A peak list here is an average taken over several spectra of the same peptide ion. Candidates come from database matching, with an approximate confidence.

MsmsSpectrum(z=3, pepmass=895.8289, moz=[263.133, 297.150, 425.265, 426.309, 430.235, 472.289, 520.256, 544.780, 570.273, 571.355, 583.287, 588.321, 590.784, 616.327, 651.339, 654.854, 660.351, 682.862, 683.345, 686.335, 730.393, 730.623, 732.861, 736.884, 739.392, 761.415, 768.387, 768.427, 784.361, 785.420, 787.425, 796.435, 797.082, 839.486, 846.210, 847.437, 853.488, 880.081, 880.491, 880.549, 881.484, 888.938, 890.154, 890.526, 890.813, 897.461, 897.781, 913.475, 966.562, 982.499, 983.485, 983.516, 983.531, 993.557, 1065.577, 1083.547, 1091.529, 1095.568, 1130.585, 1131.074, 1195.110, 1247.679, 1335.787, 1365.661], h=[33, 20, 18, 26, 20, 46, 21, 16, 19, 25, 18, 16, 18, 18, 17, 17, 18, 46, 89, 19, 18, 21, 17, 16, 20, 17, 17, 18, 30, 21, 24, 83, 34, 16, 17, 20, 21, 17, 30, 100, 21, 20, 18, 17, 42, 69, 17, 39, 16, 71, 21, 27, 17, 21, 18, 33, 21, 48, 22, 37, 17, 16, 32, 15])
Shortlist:
1. ALIKPAGNDLAQDGLLLWLEEHLR (90%)
Elemental formula: C122H197N33O35
Calculated monoisotopic mass: 2684.4650 Da
Intensity explained: 37%
Bond coverage: 10 of 23
Residues the ladder does not order: A1-K4, P5-D9, A11-G14, H22-R24
Interpreted peaks: 425.27 = y3 | 426.31 = b4 | 588.32 = b12-NH3++ | 682.86 = b14++ | 683.35 = y5 | 730.39 = b15-H2O++ | 739.39 = b15++ | 787.43 = b16-NH3++ | 796.44 = y6 | 880.49 = b9 | 881.48 = b9 iso1 | 890.15 = precursor-NH3+++ | 982.50 = y7 | 983.52 = y7 iso1 | 993.56 = b10 | 1095.57 = y8 | 1130.59 = y20++ | 1131.07 = b21++ | 1247.68 = b23-NH3++

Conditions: Biological source: Zea mays. Frag. method: CID.